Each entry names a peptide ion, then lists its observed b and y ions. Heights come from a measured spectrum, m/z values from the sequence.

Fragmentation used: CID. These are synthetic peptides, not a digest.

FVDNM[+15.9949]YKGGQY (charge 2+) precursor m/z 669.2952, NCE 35
mass:247.144, h:24, ann:b2
mass:310.140, h:6, ann:y2
mass:358.174, h:1, ann:y6(2+)
mass:362.171, h:17, ann:b3
mass:367.161, h:1, ann:y3
mass:424.183, h:14, ann:y4
mass:431.692, h:3, ann:y7(2+)
mass:476.214, h:9, ann:b4
mass:486.218, h:1, ann:b8(2+)
mass:488.713, h:6, ann:y8(2+)
mass:514.729, h:9, ann:b9(2+)
mass:546.227, h:38, ann:y9(2+)
mass:552.278, h:36, ann:y5
mass:578.758, h:83, ann:b10(2+)
mass:595.761, h:13, ann:y10(2+)
mass:623.249, h:30, ann:b5
mass:715.341, h:55, ann:y6
mass:786.313, h:24, ann:b6
mass:862.376, h:19, ann:y7
mass:914.408, h:29, ann:b7
mass:971.429, h:7, ann:b8
mass:976.419, h:30, ann:y8
mass:1028.451, h:24, ann:b9
mass:1091.446, h:100, ann:y9
mass:1156.509, h:15, ann:b10
mass:1190.515, h:1, ann:y10

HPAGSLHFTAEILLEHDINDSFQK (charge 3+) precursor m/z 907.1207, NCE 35
mass:275.171, h:1, ann:y2
mass:282.150, h:1, ann:b6(2+)
mass:306.156, h:1, ann:b3
mass:363.178, h:3, ann:b4
mass:369.674, h:1, ann:y6(2+)
mass:422.240, h:3, ann:y3
mass:424.214, h:4, ann:b8(2+)
mass:426.217, h:2, ann:y7(2+)
mass:450.210, h:2, ann:b5
mass:509.272, h:20, ann:y4
mass:510.257, h:5, ann:b10(2+)
mass:552.259, h:6, ann:y9(2+)
mass:563.294, h:2, ann:b6
mass:574.778, h:6, ann:b11(2+)
mass:616.781, h:4, ann:y10(2+)
mass:624.299, h:4, ann:y5
mass:631.320, h:10, ann:b12(2+)
mass:673.323, h:5, ann:y11(2+)
mass:687.862, h:6, ann:b13(2+)
mass:700.353, h:9, ann:b7
mass:729.865, h:10, ann:y12(2+)
mass:738.342, h:9, ann:y6
mass:744.404, h:5, ann:b14(2+)
mass:786.407, h:7, ann:y13(2+)
mass:808.925, h:10, ann:b15(2+)
mass:847.421, h:4, ann:b8
mass:851.426, h:14, ann:y7
mass:877.455, h:13, ann:b16(2+)
mass:934.968, h:6, ann:b17(2+)
mass:936.971, h:5, ann:y16(2+)
mass:948.469, h:2, ann:b9
mass:966.453, h:16, ann:y8
mass:991.510, h:11, ann:b18(2+)
mass:1010.505, h:5, ann:y17(2+)
mass:1019.506, h:5, ann:b10
mass:1048.532, h:27, ann:b19(2+)
mass:1079.034, h:20, ann:y18(2+)
mass:1103.512, h:21, ann:y9
mass:1106.045, h:19, ann:b20(2+)
mass:1135.576, h:8, ann:y19(2+)
mass:1148.548, h:3, ann:b11
mass:1149.561, h:4, ann:b21(2+)
mass:1179.092, h:7, ann:y20(2+)
mass:1207.603, h:92, ann:y21(2+)
mass:1223.095, h:6, ann:b22(2+)
mass:1232.554, h:14, ann:y10
mass:1243.122, h:100, ann:y22(2+)
mass:1261.632, h:2, ann:b12
mass:1287.125, h:13, ann:b23(2+)
mass:1291.648, h:22, ann:y23(2+)
mass:1345.638, h:14, ann:y11
mass:1374.716, h:2, ann:b13
mass:1458.722, h:7, ann:y12
mass:1487.801, h:1, ann:b14
mass:1571.806, h:2, ann:y13
mass:1616.843, h:3, ann:b15
mass:1771.886, h:1, ann:y15
mass:1872.934, h:1, ann:y16

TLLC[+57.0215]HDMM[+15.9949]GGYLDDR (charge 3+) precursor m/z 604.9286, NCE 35
mass:175.119, h:1, ann:y1
mass:203.090, h:1, ann:y3(2+)
mass:215.139, h:5, ann:b2
mass:259.632, h:1, ann:y4(2+)
mass:290.146, h:7, ann:y2
mass:313.160, h:1, ann:b5(2+)
mass:328.223, h:1, ann:b3
mass:341.164, h:3, ann:y5(2+)
mass:369.674, h:1, ann:y6(2+)
mass:370.673, h:1, ann:b6(2+)
mass:398.185, h:2, ann:y7(2+)
mass:405.173, h:8, ann:y3
mass:436.194, h:1, ann:b7(2+)
mass:471.703, h:6, ann:y8(2+)
mass:488.254, h:1, ann:b4
mass:509.711, h:4, ann:b8(2+)
mass:518.257, h:16, ann:y4
mass:537.223, h:4, ann:y9(2+)
mass:538.222, h:3, ann:b9(2+)
mass:566.733, h:8, ann:b10(2+)
mass:625.313, h:1, ann:b5
mass:648.265, h:13, ann:b11(2+)
mass:663.266, h:5, ann:y11(2+)
mass:681.320, h:9, ann:y5
mass:704.807, h:6, ann:b12(2+)
mass:738.342, h:5, ann:y6
mass:740.340, h:2, ann:b6
mass:743.281, h:15, ann:y12(2+)
mass:762.320, h:8, ann:b13(2+)
mass:795.363, h:17, ann:y7
mass:799.823, h:100, ann:y13(2+)
mass:819.833, h:1, ann:b14(2+)
mass:856.365, h:2, ann:y14(2+)
mass:871.380, h:3, ann:b7
mass:942.399, h:1, ann:y8
mass:1018.415, h:1, ann:b8
mass:1073.439, h:1, ann:y9
mass:1075.437, h:1, ann:b9
mass:1132.458, h:2, ann:b10
mass:1188.466, h:1, ann:y10
mass:1295.522, h:1, ann:b11
mass:1325.525, h:1, ann:y11